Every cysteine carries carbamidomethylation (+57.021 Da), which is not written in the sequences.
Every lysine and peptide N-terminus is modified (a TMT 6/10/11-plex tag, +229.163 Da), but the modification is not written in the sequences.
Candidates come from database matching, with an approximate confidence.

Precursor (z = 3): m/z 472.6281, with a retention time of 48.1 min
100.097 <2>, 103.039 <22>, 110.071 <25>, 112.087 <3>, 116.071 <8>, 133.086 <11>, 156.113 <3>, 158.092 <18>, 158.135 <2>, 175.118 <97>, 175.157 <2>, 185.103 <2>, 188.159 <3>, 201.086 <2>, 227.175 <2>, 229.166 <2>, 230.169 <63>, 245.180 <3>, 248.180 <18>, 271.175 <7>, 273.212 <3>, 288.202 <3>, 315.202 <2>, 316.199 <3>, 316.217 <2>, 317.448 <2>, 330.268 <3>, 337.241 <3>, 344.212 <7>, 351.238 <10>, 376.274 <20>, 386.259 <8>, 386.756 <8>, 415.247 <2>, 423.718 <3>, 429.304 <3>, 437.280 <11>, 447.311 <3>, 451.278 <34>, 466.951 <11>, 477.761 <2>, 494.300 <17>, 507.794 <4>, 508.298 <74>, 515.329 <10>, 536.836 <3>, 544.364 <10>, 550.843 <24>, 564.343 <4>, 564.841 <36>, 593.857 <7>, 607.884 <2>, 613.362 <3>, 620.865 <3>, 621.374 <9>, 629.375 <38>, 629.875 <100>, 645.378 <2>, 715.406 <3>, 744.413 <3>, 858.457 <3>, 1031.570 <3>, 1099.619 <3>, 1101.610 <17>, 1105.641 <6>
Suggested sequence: NKAENLLR
Certainty: 99%
PTMs: only the fixed ones; Molecular formula: C56[13C]8H112N16[15N]2O17; Calculated monoisotopic mass: 1414.8662 Da; Share of listed intensity explained: 48%; Backbone bonds with an ion: 7 of 7; Observed mass: 1414.862 Da; Stretches of unproven order: none
Peak assignments: 112.087 (R-NH3 immonium), 158.092 (y1-NH3+), 175.118 (y1+), 201.086 (int AE), 227.175 (int LL), 230.169 (intact tag), 271.175 (y2-NH3+), 288.202 (y2+), 316.217 (a1+), 344.212 (b1+), 351.238 (b2++), 386.756 (b3++), 429.304 (int KA), 451.278 (b4++), 466.951 (prec-NH3+++), 508.298 (b5++), 515.329 (y4+), 536.836 (y7++), 564.841 (b6++), 715.406 (y6+)

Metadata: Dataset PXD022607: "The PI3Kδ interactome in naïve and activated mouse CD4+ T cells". Organism of origin: Mus musculus. Sample details: material: CD4+ T cell blasts; extract: streptavidin affinity purification; mixed: p110δ-AviTag vs control pull-down, unstimulated vs TCR-stimulated. Peptides were generated by digestion with trypsin. Instrument: Q Exactive Plus (fragmentation by HCD).